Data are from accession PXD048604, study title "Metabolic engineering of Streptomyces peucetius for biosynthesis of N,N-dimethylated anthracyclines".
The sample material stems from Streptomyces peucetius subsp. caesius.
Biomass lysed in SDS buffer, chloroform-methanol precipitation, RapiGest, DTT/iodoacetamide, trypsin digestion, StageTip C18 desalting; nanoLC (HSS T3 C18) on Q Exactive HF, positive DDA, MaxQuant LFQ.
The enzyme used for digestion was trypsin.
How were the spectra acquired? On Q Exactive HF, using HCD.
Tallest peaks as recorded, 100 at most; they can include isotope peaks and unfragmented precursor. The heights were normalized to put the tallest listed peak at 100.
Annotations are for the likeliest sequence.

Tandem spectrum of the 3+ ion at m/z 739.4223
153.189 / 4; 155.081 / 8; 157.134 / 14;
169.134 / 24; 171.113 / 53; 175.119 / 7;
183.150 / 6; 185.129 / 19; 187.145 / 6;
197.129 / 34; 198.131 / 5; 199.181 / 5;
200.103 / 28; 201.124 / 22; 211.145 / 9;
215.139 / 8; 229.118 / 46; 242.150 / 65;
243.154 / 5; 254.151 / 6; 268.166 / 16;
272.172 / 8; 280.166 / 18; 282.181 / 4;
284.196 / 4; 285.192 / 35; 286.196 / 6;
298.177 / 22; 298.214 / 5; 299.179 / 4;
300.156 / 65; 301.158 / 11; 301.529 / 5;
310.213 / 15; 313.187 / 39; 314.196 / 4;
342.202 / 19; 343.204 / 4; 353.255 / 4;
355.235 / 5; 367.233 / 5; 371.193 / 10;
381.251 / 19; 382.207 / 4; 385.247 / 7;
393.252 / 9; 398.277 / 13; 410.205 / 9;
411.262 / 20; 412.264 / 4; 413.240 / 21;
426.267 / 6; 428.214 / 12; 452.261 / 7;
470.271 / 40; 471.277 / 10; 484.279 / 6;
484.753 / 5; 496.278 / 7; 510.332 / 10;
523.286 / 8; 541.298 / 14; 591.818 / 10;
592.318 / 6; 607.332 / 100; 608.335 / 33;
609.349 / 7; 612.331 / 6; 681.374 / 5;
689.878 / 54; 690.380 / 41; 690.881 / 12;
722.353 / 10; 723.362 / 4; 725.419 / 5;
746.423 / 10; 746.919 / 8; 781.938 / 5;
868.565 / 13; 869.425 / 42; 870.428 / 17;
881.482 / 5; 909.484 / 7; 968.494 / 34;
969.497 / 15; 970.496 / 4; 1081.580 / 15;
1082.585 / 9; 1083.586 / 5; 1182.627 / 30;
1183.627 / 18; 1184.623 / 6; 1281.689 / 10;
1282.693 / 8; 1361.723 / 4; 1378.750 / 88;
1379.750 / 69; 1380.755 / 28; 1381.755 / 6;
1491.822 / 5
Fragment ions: 157.13 = internal AL-CO, 169.13 = internal PV-CO, 171.11 = b2, 175.12 = y1, 183.15 = internal LP-CO, 185.13 = internal AL, 187.15 = internal TL-CO, 197.13 = internal PV, 198.13 = internal PV isotope, 200.10 = internal GAA, 201.12 = internal VT, 211.15 = internal LP, 215.14 = internal TL, 229.12 = internal LD, 242.15 = b3, 243.15 = b3 isotope, 272.17 = y2, 280.17 = internal PVT-H2O, 282.18 = internal ALP, 285.19 = a4, 286.20 = a4 isotope, 298.18 = internal PVT, 298.21 = internal LAL, 299.18 = internal PVT isotope, 300.16 = internal ALD, 301.16 = internal ALD isotope, 310.21 = internal LPV, 313.19 = b4, 342.20 = internal LDL, 343.20 = internal LDL isotope, 371.19 = internal AALD, 381.25 = internal ALPV, 398.28 = a5, 411.26 = internal LPVT, 412.26 = internal LPVT isotope, 413.24 = internal ALDL, 426.27 = b5, 452.26 = y4-H2O, 470.27 = y4, 471.28 = y4 isotope, 484.75 = y8^2, 510.33 = internal PVTLV, 523.29 = b6-H2O, 541.30 = b6, 591.82 = y10^2, 592.32 = y10^2 isotope, 607.33 = y5, 608.34 = y5 isotope, 689.88 = y12^2, 690.38 = y12^2 isotope, 690.88 = y12^2 2nd isotope, 722.35 = y6, 723.36 = y6 isotope, 725.42 = b8, 746.42 = y13^2, 746.92 = y13^2 isotope, 781.94 = y14^2, 869.43 = y7, 870.43 = y7 isotope, 968.49 = y8, 969.50 = y8 isotope, 970.50 = y8 2nd isotope, 1081.58 = y9, 1082.59 = y9 isotope, 1083.59 = y9 2nd isotope, 1182.63 = y10, 1183.63 = y10 isotope, 1184.62 = y10 2nd isotope, 1281.69 = y11, 1282.69 = y11 isotope, 1361.72 = y12-NH3, 1378.75 = y12, 1379.75 = y12 isotope, 1380.76 = y12 2nd isotope, 1381.76 = y12 3rd isotope, 1491.82 = y13
Shortlist:
  LGAALDLALPVTLVFDHPTPR (very strong, 99%)
Theoretical neutral mass: 2215.2365 Da; Precursor mass error: +3.9 ppm; Backbone bonds with an ion: 18 of 20; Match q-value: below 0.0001; Neutral mass: 2215.245 Da; Residues whose order the peaks leave open: L1-G2, P18-T19